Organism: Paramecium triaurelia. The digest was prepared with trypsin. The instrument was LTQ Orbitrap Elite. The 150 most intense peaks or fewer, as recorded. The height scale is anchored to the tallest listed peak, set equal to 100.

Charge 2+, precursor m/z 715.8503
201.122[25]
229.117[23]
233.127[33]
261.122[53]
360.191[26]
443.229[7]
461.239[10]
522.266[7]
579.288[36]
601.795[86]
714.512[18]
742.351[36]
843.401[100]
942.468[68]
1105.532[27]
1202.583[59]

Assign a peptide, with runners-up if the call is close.
VEPYVTYGYPSR
Match probability: 99%
Close rivals: none close

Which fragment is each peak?
843.401 [y7]; 601.795 [y10^2]; 942.468 [y8]; 1202.583 [y10]; 261.122 [int. PY]; 742.351 [y6]; 579.288 [y5]; 233.127 [int. PY-CO]; 1105.532 [y9]; 360.191 [int. PYV]; 201.122 [a2]; 229.117 [b2]; 461.239 [int. PYVT]; 522.266 [y4]

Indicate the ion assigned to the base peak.
m/z 843.401 is assigned as y7, that is, the last 7 residues (TYGYPSR), charge 1+.

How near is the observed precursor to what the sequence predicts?
By calculation the m/z is 715.8512, which means an error of -1.2 ppm.

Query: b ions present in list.
b2.